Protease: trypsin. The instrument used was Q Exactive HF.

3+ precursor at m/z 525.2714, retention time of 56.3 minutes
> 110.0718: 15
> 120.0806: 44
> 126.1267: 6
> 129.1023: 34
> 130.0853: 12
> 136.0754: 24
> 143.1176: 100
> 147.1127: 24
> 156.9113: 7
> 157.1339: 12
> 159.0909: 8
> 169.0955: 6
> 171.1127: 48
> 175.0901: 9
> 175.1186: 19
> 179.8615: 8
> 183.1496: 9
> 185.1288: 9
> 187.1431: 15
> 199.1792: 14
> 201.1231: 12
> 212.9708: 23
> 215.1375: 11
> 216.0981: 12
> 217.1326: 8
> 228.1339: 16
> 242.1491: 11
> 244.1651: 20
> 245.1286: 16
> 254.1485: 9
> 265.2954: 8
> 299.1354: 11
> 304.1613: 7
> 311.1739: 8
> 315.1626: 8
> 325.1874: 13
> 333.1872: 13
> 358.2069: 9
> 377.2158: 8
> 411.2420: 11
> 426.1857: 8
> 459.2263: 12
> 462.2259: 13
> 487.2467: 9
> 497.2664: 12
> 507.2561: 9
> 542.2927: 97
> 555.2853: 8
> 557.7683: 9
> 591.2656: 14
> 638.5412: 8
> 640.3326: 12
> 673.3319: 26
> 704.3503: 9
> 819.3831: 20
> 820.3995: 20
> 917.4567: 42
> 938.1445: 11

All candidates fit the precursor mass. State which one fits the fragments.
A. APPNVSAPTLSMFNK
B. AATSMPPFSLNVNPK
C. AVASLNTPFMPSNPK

Option C. The matched b and y ions number 2 for A, 3 for B and 10 for C.

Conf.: 99%
Ions assigned: 147.11 [y(1)], 244.17 [y(2)], 358.21 [y(3)], 542.29 [y(5)], 673.33 [y(6)], 820.40 [y(7)], 917.46 [y(8)], 459.23 [y(8)²⁺], 171.11 [b(2)], 242.15 [b(3)], 129.10 [y(1)-H2O], 130.09 [y(1)-NH3], 557.77 [y(10)-H2O²⁺], 311.17 [b(4)-H2O], 640.33 [b(7)-NH3], 143.12 [a(2)], 201.12 [int. SL], 216.10 [int. NT], 217.13 [int. PF-CO], 228.13 [int. LN], 245.13 [int. PF], 299.14 [int. PSN], 120.08 [immonium F]